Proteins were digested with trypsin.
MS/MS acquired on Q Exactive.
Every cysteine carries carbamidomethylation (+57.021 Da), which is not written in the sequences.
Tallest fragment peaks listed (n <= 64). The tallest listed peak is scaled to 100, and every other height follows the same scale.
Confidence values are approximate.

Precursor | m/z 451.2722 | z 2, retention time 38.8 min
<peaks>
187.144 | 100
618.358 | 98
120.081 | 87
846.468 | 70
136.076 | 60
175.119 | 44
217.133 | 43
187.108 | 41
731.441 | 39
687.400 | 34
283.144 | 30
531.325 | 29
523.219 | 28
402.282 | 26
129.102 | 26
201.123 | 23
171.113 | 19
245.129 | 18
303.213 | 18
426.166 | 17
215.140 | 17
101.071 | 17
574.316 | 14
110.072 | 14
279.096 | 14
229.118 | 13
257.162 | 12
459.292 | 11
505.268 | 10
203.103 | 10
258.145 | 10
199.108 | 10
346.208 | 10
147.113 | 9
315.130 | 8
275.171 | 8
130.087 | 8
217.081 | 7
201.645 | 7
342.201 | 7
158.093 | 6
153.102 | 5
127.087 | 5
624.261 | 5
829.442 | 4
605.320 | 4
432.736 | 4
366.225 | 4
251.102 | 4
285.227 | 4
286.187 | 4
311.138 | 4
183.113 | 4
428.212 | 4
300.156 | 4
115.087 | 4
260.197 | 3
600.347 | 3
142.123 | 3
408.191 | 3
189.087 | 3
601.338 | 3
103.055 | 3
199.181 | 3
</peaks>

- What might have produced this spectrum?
    TLIDLAQK (99%)

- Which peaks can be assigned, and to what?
  187.14 [a2] | 687.40 [y6] | 129.10 [y1-H2O] | 215.14 [b2] | 101.07 [imm. Q] | 574.32 [y5] | 257.16 [y2-H2O] | 459.29 [y4] | 258.15 [y2-NH3] | 346.21 [y3] | 147.11 [y1] | 275.17 [y2] | 130.09 [y1-NH3]
Probable co-eluting peptide: TPFYDISEVKR, 3+, precursor 452.24. Ions: 175.12 [y1] | 199.11 [b2] | 303.21 [y2] | 402.28 [y3] | 531.33 [y4] | 618.36 [y5] | 731.44 [y6] | 846.47 [y7]